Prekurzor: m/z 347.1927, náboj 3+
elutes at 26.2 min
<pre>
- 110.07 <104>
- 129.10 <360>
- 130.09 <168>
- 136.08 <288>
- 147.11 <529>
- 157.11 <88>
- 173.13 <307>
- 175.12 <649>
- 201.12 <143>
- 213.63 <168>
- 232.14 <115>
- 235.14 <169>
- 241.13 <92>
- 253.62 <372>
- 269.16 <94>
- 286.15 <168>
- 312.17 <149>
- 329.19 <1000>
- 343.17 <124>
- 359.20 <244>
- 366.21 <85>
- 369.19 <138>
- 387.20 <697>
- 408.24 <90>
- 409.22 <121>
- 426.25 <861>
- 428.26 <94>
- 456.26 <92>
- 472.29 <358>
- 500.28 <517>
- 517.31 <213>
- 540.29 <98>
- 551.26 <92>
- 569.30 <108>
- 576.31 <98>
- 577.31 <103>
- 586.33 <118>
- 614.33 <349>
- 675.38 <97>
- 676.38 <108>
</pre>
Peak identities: 175.12 -> y1, 232.14 -> y2, 329.19 -> y3, 426.25 -> y4, 213.63 -> y4++, 540.29 -> y5, 286.15 -> b2, 387.20 -> b3, 500.28 -> b4, 614.33 -> b5, 157.11 -> y1-H2O, 312.17 -> y3-NH3, 408.24 -> y4-H2O, 409.22 -> y4-NH3, 369.19 -> b3-H2O, 359.20 -> a3, 472.29 -> a4, 586.33 -> a5
Rank 1: RETLNPPGR
Assignment confidence: almost certain, 99%
Mods: none
Formula: C43H74N16O14
Precursor mass error: -0.7 ppm
Intensity explained: 61%
Backbone bonds with an ion: 7 of 8
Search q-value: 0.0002
Organism: Homo sapiens
Precursor neutral mass: 1038.556 Da
Order not fixed by the main ion series: R1-E2

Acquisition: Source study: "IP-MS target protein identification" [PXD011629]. The sample: material: SDS-PAGE gel band of immunoprecipitate; treatment: immunoprecipitation with monoclonal antibody; extract: antibody pull-down, in-gel digest. The peptides result from digestion with trypsin. Precursors were fragmented using HCD.